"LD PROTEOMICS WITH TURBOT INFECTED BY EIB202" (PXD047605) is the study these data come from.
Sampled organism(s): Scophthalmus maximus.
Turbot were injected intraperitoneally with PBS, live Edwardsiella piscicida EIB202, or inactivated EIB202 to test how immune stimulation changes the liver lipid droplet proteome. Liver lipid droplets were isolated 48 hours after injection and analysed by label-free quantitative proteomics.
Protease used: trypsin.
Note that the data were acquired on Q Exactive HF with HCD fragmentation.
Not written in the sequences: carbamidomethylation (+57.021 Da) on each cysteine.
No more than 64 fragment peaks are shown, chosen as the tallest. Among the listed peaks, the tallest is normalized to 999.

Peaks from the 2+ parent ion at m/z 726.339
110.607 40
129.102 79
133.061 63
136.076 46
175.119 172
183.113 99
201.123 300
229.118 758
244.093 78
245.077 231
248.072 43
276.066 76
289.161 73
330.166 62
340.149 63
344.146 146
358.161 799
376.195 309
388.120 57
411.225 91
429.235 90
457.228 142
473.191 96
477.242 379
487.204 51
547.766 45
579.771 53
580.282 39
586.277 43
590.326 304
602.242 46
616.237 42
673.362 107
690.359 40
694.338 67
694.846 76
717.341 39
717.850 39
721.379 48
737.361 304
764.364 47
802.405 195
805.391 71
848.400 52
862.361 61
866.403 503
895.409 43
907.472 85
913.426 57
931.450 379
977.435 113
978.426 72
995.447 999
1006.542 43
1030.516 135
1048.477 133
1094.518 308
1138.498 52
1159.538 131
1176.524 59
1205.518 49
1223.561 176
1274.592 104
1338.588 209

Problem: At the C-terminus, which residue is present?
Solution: It is arginine (R).

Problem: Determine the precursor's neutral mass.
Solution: 1450.663 Da, from (m/z − 1.00728) × 2.

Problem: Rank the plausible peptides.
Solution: IDEVEEM[Oxidation]LTSNR (0.99)

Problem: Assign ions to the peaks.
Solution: [(175.119, "y1+"), (201.123, "a2+"), (229.118, "b2+"), (245.077, "int DE"), (289.161, "y2+"), (330.166, "a3+"), (340.149, "b3-H2O+"), (344.146, "int DEV"), (358.161, "b3+"), (376.195, "y3+"), (429.235, "a4+"), (457.228, "b4+"), (473.191, "int DEVE"), (477.242, "y4+"), (487.204, "int EVEE"), (547.766, "y9++"), (586.277, "b5+"), (590.326, "y5+"), (673.362, "y6-CH4SO+"), (694.338, "parent-CH4SO++"), (694.846, "parent-CH4SO++ 13C"), (717.341, "parent-H2O++"), (737.361, "y6+"), (802.405, "y7-CH4SO+"), (848.400, "y7-H2O+"), (866.403, "y7+"), (931.450, "y8-CH4SO+"), (977.435, "y8-H2O+"), (978.426, "y8-NH3+"), (995.447, "y8+"), (1030.516, "y9-CH4SO+"), (1094.518, "y9+"), (1223.561, "y10+"), (1274.592, "y11-CH4SO+"), (1338.588, "y11+")]

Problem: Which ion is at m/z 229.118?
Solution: At m/z 229.118 the ion is b2+, which denotes the first 2 residues (ID), charge 1+.

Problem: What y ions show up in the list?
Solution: y1, y2, y3, y4, y5, y6, y7, y8, y9, y10 and y11.